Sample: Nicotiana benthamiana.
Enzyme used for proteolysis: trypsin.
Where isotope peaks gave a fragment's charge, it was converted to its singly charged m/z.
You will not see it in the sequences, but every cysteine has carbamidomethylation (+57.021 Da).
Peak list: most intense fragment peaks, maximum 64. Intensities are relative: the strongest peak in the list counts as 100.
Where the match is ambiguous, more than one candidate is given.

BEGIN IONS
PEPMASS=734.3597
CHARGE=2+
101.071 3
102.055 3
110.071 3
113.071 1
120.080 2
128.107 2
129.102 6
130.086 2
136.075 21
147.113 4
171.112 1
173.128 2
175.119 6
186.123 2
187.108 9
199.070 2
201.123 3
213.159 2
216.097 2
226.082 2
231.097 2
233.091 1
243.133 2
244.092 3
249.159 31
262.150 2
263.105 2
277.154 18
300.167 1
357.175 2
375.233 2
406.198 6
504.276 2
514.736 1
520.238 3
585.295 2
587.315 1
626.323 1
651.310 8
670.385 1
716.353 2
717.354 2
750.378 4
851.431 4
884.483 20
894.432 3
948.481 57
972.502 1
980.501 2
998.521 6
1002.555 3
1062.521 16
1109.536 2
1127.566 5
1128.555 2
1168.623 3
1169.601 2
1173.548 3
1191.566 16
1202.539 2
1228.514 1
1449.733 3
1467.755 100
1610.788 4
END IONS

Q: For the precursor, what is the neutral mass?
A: (m/z − 1.00728) × 2 = 1466.705 Da.

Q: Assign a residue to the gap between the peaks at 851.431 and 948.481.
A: The gap amounts to 97.050; the matching residue is proline (P) at residue mass 97.053.

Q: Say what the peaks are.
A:
| m/z | ion |
|---|---|
| 175.119 | y1 |
| 262.150 | y2 |
| 375.233 | y3 |
| 504.276 | y4 |
| 651.310 | y5 |
| 750.378 | y6 |
| 851.431 | y7 |
| 948.481 | y8 |
| 1062.521 | y9 |
| 1191.566 | y10 |
| 277.154 | b2 |
| 406.198 | b3 |
| 520.238 | b4 |
| 587.315 | y5-CH4SO |
| 884.483 | y8-CH4SO |
| 998.521 | y9-CH4SO |
| 1127.566 | y10-CH4SO |
| 1173.548 | y10-H2O |
| 249.159 | a2 |
| 173.128 | internal-TV-CO |
| 201.123 | internal-TV |
| 216.097 | internal-EN-CO |
| 226.082 | internal-EN-H2O |
| 243.133 | internal-LE |
| 244.092 | internal-EN |
| 357.175 | internal-LEN |
| 102.055 | immonium E |
| 136.075 | immonium Y |

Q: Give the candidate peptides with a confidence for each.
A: YLENPTVM(ox)ELSR
Conf.: 99%
Also possible: n/a

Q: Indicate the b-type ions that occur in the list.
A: b2, b3 and b4.

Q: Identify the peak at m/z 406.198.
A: Ion: b3. m/z: 406.198. Corresponds to the first 3 residues (YLE), charge 1+.